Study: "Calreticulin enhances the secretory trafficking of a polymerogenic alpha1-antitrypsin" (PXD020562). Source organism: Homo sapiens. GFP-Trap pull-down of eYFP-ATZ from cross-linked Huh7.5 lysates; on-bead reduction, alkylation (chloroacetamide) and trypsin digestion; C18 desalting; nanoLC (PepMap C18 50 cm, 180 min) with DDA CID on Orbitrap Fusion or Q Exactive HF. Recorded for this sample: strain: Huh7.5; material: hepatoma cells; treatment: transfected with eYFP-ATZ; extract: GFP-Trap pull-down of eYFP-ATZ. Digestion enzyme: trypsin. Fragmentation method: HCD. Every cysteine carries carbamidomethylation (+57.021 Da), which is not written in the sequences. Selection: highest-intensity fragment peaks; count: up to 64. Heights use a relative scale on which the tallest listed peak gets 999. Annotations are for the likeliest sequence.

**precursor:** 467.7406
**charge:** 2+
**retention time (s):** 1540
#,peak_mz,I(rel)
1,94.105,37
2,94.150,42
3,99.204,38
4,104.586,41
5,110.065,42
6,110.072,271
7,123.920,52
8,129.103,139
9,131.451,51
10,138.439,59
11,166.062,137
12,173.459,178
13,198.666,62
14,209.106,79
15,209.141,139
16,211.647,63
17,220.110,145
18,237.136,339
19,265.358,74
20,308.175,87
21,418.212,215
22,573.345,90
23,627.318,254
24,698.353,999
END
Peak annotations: 110.072 immonium H | 209.106 HA internal | 209.141 a2 | 237.136 b2 | 308.175 b3 | 418.212 y7++ | 627.318 y5 | 698.353 y6
Ranking:
  VHATSTYR (prob. 90%)
Mods: none
Cleavages seen: 3 of 7
From protein: Polyadenylate-binding protein-interacting protein 1 (PAIP1, Q9H074)
Protein positions: 380-387
Protein's organism: Homo sapiens
Order not shown by the fragments: T4-R8